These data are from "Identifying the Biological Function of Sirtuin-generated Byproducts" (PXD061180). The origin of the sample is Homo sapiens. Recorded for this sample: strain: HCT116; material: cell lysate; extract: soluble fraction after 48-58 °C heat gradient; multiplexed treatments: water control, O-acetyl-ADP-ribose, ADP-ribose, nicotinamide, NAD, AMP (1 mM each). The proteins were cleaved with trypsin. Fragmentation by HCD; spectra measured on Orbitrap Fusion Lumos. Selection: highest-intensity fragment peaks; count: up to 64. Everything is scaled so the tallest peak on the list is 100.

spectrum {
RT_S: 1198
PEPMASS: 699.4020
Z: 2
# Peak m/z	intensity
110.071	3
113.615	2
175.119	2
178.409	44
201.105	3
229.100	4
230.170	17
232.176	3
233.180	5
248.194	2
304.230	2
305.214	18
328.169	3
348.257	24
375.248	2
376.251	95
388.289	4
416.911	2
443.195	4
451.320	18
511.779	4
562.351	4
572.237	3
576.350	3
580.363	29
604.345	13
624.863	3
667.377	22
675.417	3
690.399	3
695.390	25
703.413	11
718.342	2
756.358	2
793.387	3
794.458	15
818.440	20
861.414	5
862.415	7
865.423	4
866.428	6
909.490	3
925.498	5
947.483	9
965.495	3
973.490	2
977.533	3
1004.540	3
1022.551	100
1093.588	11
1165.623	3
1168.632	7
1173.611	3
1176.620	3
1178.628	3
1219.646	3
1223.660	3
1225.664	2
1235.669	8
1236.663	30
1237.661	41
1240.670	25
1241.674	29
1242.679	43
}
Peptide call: [TMTpro]-APMVDEK[TMTpro] 99%
Modifications: a TMTpro tag on the N-terminus and a TMTpro tag on K7 | Molecular formula: C49[13C]14H106N10[15N]4O18S | Intensity explained: 53% | From protein: Metal cation symporter ZIP14 (SLC39A14, Q15043) | Protein positions: 298-304 | Protein's organism: Homo sapiens | Neutral mass: 1396.789 Da
Fragment ions:
internal-PM-28: 201.105
internal-PM: 229.100
whole tag: 305.214
internal-PMV: 328.169
a(1): 348.257
b(1): 376.251
internal-PMVD: 443.195
y(1): 451.320
y(6)(2+): 511.779
y(2)-18: 562.351
internal-PMVDE: 572.237
a(3): 576.350
y(2): 580.363
b(3): 604.345
a(4): 675.417
parent-18(2+): 690.399
y(3): 695.390
b(4): 703.413
y(4): 794.458
b(5): 818.440
y(5): 925.498
b(6): 947.483
y(6)-18: 1004.540
y(6): 1022.551